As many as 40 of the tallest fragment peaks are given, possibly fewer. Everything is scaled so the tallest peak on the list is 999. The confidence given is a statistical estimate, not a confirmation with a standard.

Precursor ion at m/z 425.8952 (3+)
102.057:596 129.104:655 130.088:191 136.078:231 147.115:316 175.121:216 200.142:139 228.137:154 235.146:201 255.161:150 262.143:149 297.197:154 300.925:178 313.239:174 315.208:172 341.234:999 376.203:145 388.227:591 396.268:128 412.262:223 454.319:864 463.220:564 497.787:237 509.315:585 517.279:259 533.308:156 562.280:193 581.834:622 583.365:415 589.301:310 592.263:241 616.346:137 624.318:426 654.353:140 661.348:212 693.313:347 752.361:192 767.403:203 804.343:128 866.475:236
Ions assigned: y1 +K at 147.115; y2 +D at 262.143; y4 +SN at 463.220; y5 +E at 592.263; y6 +T at 693.313; b3 +RIA at 341.234; b4 +I at 454.319; b5 +E at 583.365; y1-H2O at 129.104; y1-NH3 at 130.088; y7-H2O at 804.343; a3 at 313.239; imm(E) at 102.057
Assignment: RIAIETESNDK - 0.99
Formula: C52H90N16O21
Explained intensity: 46%
Backbone bonds with an ion: 7 of 10
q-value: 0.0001
Protein match: Response regulator transcription factor (KII88_01645, A0AB35FXG9)
Neutral mass: 1274.664 Da
Residues whose order the peaks leave open: R1-A3, S8-N9

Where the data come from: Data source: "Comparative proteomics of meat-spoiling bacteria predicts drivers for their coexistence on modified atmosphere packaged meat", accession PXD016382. Conditions of this sample: material: bacterial cells; medium: meat simulation medium; time: exponential growth phase. The peptides come from proteins digested with trypsin. The instrument was Q Exactive HF-X, and the fragmentation method was HCD.